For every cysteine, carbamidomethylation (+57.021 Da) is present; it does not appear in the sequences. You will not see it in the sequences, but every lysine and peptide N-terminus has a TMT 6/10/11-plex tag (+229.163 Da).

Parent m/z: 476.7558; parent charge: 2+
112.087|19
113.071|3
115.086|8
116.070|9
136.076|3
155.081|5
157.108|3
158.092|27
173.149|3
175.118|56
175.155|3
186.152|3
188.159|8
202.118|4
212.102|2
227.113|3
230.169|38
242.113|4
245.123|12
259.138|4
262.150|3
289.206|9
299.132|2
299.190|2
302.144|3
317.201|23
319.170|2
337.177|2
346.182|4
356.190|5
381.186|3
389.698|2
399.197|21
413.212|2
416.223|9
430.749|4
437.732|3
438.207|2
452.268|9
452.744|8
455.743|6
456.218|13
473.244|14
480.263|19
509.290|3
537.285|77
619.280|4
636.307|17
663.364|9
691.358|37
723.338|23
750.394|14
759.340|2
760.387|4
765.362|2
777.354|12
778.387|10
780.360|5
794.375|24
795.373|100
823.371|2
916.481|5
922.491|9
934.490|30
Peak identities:
175.12: y1 +R
262.15: y2 +S
319.17: y3 +G
416.22: y4 +P
473.24: y5 +G
636.31: y6 +Y
317.20: b1 +S
480.26: b2 +Y
537.29: b3 +G
691.36: b5 +PG
778.39: b6 +S
157.11: y1-H2O
158.09: y1-NH3
245.12: y2-NH3
302.14: y3-NH3
399.20: y4-NH3
456.22: y5-NH3
619.28: y6-NH3
289.21: a1
452.27: a2
509.29: a3
663.36: a5
750.39: a6
155.08: GP internal
212.10: GPG internal
242.11: PGS internal
299.13: GPGS internal
112.09: imm(R-NH3)
136.08: imm(Y)
230.17: tag ion
First choice: SYGPGSR, 0.99
Modifications: only the fixed ones | Monoisotopic mass: 951.4977 Da | Cleavages seen: 6 of 6 | From protein: Small ribosomal subunit protein uS14 (NEMVEDRAFT_v1g229213, A7S249) | Position in protein: 13-19 | Species: Nematostella vectensis | Order taken from the database: none

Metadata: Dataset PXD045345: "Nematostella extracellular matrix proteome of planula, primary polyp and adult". The sample analysed here came from Nematostella vectensis. The sample: material: decellularized mesoglea (extracellular matrix). Digested with trypsin. Which instrument? Q Exactive.